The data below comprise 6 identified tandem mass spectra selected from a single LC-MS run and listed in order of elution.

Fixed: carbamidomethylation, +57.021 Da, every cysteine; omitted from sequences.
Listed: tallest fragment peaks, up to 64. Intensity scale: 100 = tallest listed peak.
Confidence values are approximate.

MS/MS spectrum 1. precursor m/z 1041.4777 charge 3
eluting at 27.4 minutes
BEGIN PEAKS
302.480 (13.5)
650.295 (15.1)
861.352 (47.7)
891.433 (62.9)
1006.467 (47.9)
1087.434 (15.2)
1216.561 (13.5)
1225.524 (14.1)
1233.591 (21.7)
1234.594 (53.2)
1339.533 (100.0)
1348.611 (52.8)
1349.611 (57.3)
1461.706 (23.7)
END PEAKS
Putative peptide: TDEERTEPEHDHGKIDQVDLQSEMQR
How sure: highly likely, 90%
Mods: none
Bond coverage: 9 of 25
Order not fixed by the main ion series: T1-E7, P8-E9, H10-D11, H12-K14, Q17-V18, L20-Q21, S22-R26
Peak labels: y5 650.295, b7 861.352, y7 891.433, y8 1006.467, b9 1087.434, y10-NH3 1216.561, y10 1233.591, b11 1339.533, y11 1348.611, y11 13C 1349.611, y12 1461.706

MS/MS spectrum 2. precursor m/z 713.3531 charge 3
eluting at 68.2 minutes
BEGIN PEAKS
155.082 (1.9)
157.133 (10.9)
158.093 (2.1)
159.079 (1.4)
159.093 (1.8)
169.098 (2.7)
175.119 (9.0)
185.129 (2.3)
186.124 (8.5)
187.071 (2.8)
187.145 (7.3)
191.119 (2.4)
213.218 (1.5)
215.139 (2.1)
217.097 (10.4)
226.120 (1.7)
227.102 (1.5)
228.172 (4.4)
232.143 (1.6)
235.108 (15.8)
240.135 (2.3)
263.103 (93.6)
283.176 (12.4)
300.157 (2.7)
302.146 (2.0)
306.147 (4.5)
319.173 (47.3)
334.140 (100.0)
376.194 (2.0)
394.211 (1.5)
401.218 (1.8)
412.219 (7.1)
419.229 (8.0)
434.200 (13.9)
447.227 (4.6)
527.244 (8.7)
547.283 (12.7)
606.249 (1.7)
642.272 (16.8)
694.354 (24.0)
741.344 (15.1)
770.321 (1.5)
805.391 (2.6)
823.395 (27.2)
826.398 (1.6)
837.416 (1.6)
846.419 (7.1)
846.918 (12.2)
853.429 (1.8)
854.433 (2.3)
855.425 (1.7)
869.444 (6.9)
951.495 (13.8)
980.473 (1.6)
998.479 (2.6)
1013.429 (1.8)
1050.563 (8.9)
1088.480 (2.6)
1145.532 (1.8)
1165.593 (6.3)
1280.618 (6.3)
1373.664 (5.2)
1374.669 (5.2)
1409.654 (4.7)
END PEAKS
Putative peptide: FDALPGKEDDVKEFLDSGR
How sure: almost certain, 99%
Mods: none
Bond coverage: 15 of 18
Order not fixed by the main ion series: F1-D2, P5-K7
Peak labels: PG internal 155.082, AL-CO internal 157.133, y1-NH3 158.093, DA-CO internal 159.079, y1 175.119, AL internal 185.129, GK internal 186.124, DA internal 187.071, VK internal 228.172, y2 232.143, a2 235.108, b2 263.103, PGK internal 283.176, DAL internal 300.157, y3-NH3 302.146, a3 306.147, y3 319.173, b3 334.140, PGKE internal 412.219, a4 419.229, y4 434.200, b4 447.227, PGKED internal 527.244, y5 547.283, PGKEDD internal 642.272, y6 694.354, y7-H2O 805.391, y7 823.395, y15-H2O 2+ 837.416, y15 2+ 846.419, y15 2+ 13C 846.918, y8 951.495, y9 1050.563, b10 1088.480, y10 1165.593, y11 1280.618, y12 1409.654

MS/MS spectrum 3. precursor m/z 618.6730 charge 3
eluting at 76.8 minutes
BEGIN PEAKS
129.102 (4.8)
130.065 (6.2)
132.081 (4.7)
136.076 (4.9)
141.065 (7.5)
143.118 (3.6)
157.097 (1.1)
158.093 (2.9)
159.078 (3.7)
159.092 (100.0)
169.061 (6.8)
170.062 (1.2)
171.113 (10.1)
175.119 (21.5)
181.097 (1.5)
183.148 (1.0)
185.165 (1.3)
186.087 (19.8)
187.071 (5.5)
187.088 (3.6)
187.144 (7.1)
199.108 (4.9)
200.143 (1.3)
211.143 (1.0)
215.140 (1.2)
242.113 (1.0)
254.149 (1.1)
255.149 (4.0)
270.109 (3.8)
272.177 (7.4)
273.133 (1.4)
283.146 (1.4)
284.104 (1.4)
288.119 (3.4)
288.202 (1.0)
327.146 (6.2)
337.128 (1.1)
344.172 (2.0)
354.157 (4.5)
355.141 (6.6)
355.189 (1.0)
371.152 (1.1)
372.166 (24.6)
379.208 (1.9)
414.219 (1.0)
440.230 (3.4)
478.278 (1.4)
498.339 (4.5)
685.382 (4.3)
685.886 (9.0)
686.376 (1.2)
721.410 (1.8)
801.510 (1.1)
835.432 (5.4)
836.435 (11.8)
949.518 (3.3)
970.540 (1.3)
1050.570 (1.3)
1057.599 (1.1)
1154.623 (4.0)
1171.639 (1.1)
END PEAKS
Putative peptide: ANWLPTPSGEFRPIIR
How sure: almost certain, 99%
Mods: none
Bond coverage: 7 of 15
Order not fixed by the main ion series: A1-N2, P5-E10, F11-R12, P13-I14
Peak labels: a2 158.093, GE-CO internal 159.078, immonium W 159.092, b2-NH3 169.061, PT-CO internal 171.113, y1 175.119, PT-H2O internal 181.097, LP-CO internal 183.148, b2 186.087, GE internal 187.071, b2 13C 187.088, PT internal 199.108, LP internal 211.143, PSG internal 242.113, y2 288.202, a3 344.172, b3-H2O 354.157, b3-NH3 355.141, b3 372.166, y4 498.339, y12 2+ 685.382, y6 801.510, y8-NH3 970.540, y10-NH3 1154.623

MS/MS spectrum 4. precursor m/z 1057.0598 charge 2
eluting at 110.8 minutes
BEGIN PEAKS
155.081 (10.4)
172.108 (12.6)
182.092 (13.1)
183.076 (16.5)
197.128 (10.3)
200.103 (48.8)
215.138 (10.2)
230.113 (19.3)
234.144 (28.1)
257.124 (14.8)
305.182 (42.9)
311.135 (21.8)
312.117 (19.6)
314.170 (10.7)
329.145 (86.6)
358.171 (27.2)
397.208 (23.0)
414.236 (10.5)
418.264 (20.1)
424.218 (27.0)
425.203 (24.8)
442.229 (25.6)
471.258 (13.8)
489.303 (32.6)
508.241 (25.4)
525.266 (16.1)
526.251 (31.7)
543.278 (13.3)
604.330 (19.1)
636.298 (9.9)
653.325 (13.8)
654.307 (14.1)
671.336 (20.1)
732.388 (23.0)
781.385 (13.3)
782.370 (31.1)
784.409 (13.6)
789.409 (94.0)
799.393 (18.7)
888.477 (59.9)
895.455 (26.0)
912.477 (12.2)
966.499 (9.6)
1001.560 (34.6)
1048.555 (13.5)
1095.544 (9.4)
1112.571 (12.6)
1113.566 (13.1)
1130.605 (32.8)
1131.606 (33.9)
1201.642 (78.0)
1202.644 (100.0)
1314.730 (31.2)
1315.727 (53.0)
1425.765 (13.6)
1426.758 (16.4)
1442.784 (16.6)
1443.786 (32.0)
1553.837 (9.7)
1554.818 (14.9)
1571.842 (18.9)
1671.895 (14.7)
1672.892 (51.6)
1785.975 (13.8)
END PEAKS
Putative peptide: QAEITQQIAEIVGGADALASK
How sure: almost certain, 99%
Mods: none
Bond coverage: 17 of 20
Order not fixed by the main ion series: Q1-A2, G14-A15, S20-K21
Peak labels: a2 172.108, b2-H2O 182.092, b2-NH3 183.076, IT-H2O internal 197.128, b2 200.103, IT internal 215.138, TQ internal 230.113, y2 234.144, QQ internal 257.124, y3 305.182, b3-H2O 311.135, b3-NH3 312.117, AEI internal 314.170, b3 329.145, TQQ internal 358.171, a4 414.236, y4 418.264, b4-H2O 424.218, b4-NH3 425.203, b4 442.229, ITQQ internal 471.258, y5 489.303, b5-H2O 525.266, b5-NH3 526.251, b5 543.278, y6 604.330, b6-H2O 653.325, b6-NH3 654.307, b6 671.336, y8 732.388, b7-H2O 781.385, b7-NH3 782.370, y9 789.409, b7 799.393, y10 888.477, b8-NH3 895.455, b8 912.477, y11 1001.560, prec-NH3 2+ 1048.555, y12 1130.605, y12 13C 1131.606, y13 1201.642, y13 13C 1202.644, y14 1314.730, y15-NH3 1425.765, y15-NH3 13C 1426.758, y15 1442.784, y17 1671.895

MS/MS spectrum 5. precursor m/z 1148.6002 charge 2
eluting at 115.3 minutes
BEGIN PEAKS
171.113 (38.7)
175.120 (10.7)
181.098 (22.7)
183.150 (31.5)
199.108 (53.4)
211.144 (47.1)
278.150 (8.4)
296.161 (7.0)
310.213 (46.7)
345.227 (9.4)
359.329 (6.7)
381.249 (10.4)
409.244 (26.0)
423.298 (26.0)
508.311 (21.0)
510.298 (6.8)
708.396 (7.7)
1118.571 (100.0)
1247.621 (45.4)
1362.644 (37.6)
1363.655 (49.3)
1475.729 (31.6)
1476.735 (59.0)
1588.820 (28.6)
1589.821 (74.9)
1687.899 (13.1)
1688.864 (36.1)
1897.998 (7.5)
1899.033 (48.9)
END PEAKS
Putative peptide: AEPTPIVLLDEPGGTFWQGLR
How sure: highly likely, 90%
Mods: none
Bond coverage: 9 of 20
Order not fixed by the main ion series: A1-T4, P5-I6, P12-Q18, G19-L20
Peak labels: y1 175.120, PTP-H2O internal 278.150, PTP internal 296.161, PIV internal 310.213, y3 345.227, PTPI internal 409.244, PIVL internal 423.298, b7 708.396, y10 1118.571, y11 1247.621, y12 1362.644, y12 13C 1363.655, y13 1475.729, y14 1588.820, y15 1687.899, y17 1897.998

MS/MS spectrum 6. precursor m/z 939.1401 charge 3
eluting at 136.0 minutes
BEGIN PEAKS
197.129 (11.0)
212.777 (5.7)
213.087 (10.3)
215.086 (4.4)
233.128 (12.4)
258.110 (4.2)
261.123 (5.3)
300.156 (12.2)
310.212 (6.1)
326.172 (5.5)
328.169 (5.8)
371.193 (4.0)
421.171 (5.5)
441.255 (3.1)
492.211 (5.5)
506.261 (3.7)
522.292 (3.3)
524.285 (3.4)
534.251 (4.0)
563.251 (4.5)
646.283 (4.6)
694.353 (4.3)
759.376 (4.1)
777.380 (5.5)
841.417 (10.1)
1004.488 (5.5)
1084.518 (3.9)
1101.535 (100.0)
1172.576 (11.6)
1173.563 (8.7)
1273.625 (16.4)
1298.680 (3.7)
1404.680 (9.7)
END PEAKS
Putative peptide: IADAYAATPDLPVLMTAPYFAEAFTR
How sure: highly likely, 90%
Mods: none
Bond coverage: 12 of 25
Order not fixed by the main ion series: I1-D3, A6-T8, P9-V13, A21-R26
Peak labels: PV internal 197.129, PD internal 213.087, PY-CO internal 233.128, ADA internal 258.110, PY internal 261.123, b3 300.156, LPV internal 310.212, PDL internal 326.172, b4 371.193, ADAY internal 421.171, PVLM internal 441.255, a5 506.261, PDLPV internal 522.292, b5 534.251, y6 694.353, y13 2+ 759.376, b8 777.380, y7 841.417, y8 1004.488, b11-H2O 1084.518, y9 1101.535, y10 1172.576, y11 1273.625, b13 1298.680, y12 1404.680

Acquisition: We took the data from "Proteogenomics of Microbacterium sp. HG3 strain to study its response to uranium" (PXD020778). The sample was prepared from Microbacterium sp. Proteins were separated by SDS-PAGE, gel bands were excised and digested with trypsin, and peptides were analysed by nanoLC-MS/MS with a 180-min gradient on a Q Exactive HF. Recorded for this sample: strain: HG3. Protein digestion was performed with trypsin. The peptides were measured on Q Exactive HF.